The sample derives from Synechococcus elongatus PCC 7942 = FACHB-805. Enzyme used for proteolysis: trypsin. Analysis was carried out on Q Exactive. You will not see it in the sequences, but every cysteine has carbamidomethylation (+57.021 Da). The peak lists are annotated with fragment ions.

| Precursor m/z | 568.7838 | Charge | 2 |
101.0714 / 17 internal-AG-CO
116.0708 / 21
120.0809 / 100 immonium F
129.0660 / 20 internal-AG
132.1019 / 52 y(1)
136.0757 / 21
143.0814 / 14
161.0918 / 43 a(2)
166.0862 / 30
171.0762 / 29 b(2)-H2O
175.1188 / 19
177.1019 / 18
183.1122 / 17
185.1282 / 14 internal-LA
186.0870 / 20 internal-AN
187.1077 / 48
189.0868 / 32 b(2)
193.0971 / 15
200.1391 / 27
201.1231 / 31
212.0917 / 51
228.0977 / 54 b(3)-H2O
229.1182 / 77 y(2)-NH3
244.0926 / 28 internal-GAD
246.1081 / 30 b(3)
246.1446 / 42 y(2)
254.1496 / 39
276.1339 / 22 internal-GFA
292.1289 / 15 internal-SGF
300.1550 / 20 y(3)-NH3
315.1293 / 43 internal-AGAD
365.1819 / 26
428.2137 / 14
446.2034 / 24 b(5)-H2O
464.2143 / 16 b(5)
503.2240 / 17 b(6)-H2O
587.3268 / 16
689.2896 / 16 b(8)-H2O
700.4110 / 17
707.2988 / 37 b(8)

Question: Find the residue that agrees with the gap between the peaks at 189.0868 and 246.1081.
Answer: A difference of 57.0213 is observed; it matches glycine (G), residue mass 57.0215.

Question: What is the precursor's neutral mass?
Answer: The value is 1135.553 Da, the product of (m/z − 1.00728) and 2.

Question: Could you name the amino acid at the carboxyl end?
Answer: Leucine or isoleucine, L/I.

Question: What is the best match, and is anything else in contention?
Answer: TSGFAGADLANL 99%

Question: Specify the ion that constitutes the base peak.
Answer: You are looking at immonium F at m/z 120.0809, which corresponds to the immonium ion of phenylalanine.

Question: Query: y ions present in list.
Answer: y1 and y2.

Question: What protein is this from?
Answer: ATP-dependent zinc metalloprotease FtsH (ftsH, Q31NM5), residues 372 to 383; number of other genes with the same peptide: 1.

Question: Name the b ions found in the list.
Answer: b2, b3, b5 and b8.